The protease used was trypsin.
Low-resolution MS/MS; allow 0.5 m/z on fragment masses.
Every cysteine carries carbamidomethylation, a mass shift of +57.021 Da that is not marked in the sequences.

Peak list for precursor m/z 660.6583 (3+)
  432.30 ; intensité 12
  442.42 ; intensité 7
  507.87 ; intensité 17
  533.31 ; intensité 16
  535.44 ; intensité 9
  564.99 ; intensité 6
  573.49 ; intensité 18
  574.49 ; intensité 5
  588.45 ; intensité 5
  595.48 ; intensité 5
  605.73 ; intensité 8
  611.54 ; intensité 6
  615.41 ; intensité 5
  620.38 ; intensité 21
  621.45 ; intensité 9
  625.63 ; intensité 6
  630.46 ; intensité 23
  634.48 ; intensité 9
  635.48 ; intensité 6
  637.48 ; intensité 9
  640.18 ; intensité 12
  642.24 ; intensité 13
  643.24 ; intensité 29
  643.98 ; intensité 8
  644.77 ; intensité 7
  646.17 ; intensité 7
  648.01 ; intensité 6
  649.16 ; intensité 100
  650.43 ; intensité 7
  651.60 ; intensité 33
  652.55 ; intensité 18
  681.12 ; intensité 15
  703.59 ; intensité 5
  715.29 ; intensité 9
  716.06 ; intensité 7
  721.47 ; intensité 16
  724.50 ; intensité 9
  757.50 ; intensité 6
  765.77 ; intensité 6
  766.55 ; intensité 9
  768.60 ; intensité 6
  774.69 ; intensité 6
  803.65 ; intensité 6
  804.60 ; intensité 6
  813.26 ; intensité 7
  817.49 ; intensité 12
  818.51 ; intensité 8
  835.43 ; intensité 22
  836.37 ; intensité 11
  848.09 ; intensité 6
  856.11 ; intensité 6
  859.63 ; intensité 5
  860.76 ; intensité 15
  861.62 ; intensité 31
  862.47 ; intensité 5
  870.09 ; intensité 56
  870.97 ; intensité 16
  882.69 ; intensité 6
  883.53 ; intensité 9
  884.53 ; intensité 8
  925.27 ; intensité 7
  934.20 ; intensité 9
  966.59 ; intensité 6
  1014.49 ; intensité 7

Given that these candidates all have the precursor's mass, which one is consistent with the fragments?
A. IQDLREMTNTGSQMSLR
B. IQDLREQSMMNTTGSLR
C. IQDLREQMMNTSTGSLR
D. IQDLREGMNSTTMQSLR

Option C.

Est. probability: 99%
Peaks accounted for: y4 (432.30); b8++ (507.87); y5 (533.31); b9++ (573.49); y6 (620.38); y6 isotope (621.45); b10++ (630.46); b11++ (681.12); y7 (721.47); b12++ (724.50); y8-H2O (817.49); y8 (835.43); y8 isotope (836.37); y15++ (870.09); b7 (883.53); y16++ (934.20); y9 (966.59); b8 (1014.49)